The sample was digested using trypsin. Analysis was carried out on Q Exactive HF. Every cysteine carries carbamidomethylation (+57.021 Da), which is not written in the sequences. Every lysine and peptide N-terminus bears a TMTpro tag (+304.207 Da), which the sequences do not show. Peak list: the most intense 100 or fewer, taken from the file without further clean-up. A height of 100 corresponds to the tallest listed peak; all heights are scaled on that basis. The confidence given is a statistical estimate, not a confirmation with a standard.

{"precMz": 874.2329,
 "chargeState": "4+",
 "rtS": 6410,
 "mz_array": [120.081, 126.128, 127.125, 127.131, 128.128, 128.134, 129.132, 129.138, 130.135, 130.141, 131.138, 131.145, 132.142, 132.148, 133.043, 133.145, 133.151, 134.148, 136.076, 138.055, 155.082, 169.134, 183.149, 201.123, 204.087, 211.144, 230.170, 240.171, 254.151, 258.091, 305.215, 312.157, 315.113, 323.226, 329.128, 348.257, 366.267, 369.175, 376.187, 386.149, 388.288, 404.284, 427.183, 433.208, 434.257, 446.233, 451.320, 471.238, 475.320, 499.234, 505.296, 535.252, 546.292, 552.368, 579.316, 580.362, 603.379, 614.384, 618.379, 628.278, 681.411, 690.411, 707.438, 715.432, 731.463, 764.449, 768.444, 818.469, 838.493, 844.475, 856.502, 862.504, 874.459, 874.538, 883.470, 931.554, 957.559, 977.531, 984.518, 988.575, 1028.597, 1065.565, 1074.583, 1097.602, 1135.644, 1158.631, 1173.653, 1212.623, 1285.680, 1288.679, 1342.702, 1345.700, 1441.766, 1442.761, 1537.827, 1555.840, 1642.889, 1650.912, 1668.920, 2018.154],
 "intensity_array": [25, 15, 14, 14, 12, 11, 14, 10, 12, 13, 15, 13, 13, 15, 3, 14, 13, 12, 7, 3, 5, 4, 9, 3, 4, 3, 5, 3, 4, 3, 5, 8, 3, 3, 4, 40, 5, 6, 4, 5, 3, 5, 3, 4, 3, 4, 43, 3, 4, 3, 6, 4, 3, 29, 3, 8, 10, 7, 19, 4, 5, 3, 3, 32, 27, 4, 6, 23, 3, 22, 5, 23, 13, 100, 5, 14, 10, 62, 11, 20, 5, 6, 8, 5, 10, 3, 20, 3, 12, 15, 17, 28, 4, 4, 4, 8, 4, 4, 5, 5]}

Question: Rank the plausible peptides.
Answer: EALLMDPVDGPILASLLVGPCALEYTK (confident)

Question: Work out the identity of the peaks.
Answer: 451.320: y1, 552.368: y2, 715.432: y3, 844.475: y4, 957.559: y5, 1028.597: y6, 1285.680: y8, 1342.702: y9, 1441.766: y10, 434.257: b1, 505.296: b2, 618.379: b3, 731.463: b4, 862.504: b5, 977.531: b6, 1074.583: b7, 1173.653: b8, 1288.679: b9, 1345.700: b10, 1555.840: b12, 1668.920: b13, 1537.827: b12-H2O, 1650.912: b13-H2O, 155.082: internal GP, 183.149: internal PI-CO, 201.123: internal SL, 211.144: internal PI, 254.151: internal VGP, 258.091: internal PC, 312.157: internal DPV, 315.113: internal GPC, 329.128: internal PCA, 369.175: internal PVDG, 386.149: internal GPCA, 427.183: internal DPVD, 579.316: internal PVDGPI, 133.043: Imm-C(cam), 136.076: Imm-Y, 305.215: whole tag, 126.128: reporter ion, 127.125: reporter ion, 127.131: reporter ion, 128.128: reporter ion, 128.134: reporter ion, 129.132: reporter ion, 129.138: reporter ion, 130.135: reporter ion, 130.141: reporter ion, 131.138: reporter ion, 131.145: reporter ion, 132.142: reporter ion, 132.148: reporter ion, 133.145: reporter ion, 133.151: reporter ion, 134.148: reporter ion, 1442.761: y10 iso1

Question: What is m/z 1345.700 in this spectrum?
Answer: The identity of the m/z 1345.700 peak is b10: the first 10 residues (EALLMDPVDG), charge 1+.

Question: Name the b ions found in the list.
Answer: b1, b2, b3, b4, b5, b6, b7, b8, b9, b10, b12 and b13.

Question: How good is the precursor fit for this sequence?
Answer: The theoretical value, m/z 874.2350, yields a relative error of -2.4 ppm.

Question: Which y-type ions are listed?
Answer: y1, y2, y3, y4, y5, y6, y8, y9 and y10.